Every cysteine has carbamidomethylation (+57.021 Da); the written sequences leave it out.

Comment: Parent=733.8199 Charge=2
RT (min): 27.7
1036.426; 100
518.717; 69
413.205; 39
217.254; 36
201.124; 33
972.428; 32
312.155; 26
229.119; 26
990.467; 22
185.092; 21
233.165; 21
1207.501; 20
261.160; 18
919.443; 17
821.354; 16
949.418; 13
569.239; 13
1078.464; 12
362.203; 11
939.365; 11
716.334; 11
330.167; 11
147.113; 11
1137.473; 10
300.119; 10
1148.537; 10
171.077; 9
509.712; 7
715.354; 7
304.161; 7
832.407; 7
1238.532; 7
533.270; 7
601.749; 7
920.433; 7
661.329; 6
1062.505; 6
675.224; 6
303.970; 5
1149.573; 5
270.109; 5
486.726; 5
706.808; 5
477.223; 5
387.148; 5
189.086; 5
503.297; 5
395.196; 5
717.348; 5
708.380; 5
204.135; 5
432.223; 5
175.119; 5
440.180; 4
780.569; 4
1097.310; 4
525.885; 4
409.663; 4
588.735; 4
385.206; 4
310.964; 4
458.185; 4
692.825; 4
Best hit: DLTTPGM[+15.9949]EEDTGGK [99%]
Theoretical neutral mass: 1465.6243 Da
Bonds covered: 7 of 13
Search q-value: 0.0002
Protein: Microtubule associated protein 1B (MAP1B, A0A3Q1MTY6)
Taxon: Bos taurus
Measured neutral mass: 1465.625 Da
Order taken from the database: D1-L2, G6-D10, T11-G12
Annotation: 1036.426 (y10), 518.717 (y10^2+), 413.205 (b4-H2O), 201.124 (a2), 972.428 (y10-CH4SO), 312.155 (b3-H2O), 229.119 (b2), 569.239 (y11^2+), 362.203 (y4), 939.365 (y9), 330.167 (b3), 147.113 (y1), 1137.473 (y11), 509.712 (y10-H2O^2+), 1238.532 (y12), 204.135 (y2)

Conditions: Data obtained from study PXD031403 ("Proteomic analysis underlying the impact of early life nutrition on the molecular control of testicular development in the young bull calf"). Sample organism: Bos taurus. Sample conditions: material: testes parenchyma. Proteins were cut into peptides with trypsin. Acquired on Q Exactive with HCD.